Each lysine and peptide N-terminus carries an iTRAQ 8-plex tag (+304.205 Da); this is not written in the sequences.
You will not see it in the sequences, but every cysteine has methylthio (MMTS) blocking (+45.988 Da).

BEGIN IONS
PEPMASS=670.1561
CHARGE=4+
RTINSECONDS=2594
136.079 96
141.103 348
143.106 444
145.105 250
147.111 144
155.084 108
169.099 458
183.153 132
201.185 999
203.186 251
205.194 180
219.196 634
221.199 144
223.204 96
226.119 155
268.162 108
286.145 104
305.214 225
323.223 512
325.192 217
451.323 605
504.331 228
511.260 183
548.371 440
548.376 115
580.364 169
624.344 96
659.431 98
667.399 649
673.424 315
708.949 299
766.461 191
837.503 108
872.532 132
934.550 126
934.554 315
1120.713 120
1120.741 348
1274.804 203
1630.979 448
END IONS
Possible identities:
1. KGVNLPGAAVDLPAVSEK	99%
Mods: only the fixed ones
Chemical formula: C99[13C]21H205N30[15N]3O34
Calculated monoisotopic mass: 2676.5942 Da
Share of listed intensity explained: 41%
Bonds covered: 12 of 17
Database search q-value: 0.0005
Marked peaks: [(451.32, "y1+"), (580.36, "y2+"), (667.40, "y3+"), (766.46, "y4+"), (837.50, "y5+"), (934.55, "y6+"), (504.33, "b4++"), (1120.74, "b5+"), (1274.80, "b7+"), (673.42, "b8++"), (708.95, "b9++"), (1630.98, "b11+"), (872.53, "b12++"), (325.19, "y3-H2O++"), (226.12, "int PGA"), (305.21, "intact tag")]

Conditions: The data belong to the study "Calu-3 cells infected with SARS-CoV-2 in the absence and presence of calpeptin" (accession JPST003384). The sample was taken from Homo sapiens. Sample details: strain: Calu-3; material: cells. The proteins were cleaved with trypsin. The mass spectrometer used for acquisition was TripleTOF 5600.